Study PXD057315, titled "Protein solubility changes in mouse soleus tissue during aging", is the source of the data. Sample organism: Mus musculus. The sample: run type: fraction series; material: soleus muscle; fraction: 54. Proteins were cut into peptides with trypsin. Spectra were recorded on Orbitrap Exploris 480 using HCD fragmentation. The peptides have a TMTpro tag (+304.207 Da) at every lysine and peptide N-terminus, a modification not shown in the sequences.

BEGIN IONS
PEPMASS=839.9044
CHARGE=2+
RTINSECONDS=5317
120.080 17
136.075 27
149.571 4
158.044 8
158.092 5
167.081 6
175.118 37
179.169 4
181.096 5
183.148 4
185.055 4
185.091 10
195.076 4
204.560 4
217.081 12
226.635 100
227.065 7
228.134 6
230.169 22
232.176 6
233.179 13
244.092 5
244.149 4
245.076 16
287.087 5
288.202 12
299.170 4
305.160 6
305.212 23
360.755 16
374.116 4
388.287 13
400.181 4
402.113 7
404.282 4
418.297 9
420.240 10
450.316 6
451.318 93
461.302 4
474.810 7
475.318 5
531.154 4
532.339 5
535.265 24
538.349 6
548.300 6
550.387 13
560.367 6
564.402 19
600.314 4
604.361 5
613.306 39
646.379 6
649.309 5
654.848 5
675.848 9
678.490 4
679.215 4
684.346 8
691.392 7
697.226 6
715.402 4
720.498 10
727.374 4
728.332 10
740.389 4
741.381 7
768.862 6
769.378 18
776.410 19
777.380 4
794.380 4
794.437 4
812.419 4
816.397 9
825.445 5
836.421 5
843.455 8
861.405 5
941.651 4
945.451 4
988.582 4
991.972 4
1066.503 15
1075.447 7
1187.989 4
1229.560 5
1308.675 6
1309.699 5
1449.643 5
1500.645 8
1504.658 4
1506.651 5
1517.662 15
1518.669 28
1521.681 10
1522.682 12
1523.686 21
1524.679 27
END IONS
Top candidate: GLESMEDYQFR
Posterior probability: 0.98
Precursor error: -3.0 ppm | Backbone bonds with an ion: 7 of 10 | Stretches of unproven order: G1-L2, M5-E6, Q9-F10
Assigned peaks: 175.12 = y1 | 613.31 = y4 | 728.33 = y5 | 1075.45 = y8 | 475.32 = b2 | 604.36 = b3 | 691.39 = b4 | 1066.50 = b7 | 1229.56 = b8 | 158.09 = y1-NH3 | 305.16 = y2-NH3 | 120.08 = F immonium | 136.08 = Y immonium | 305.21 = whole tag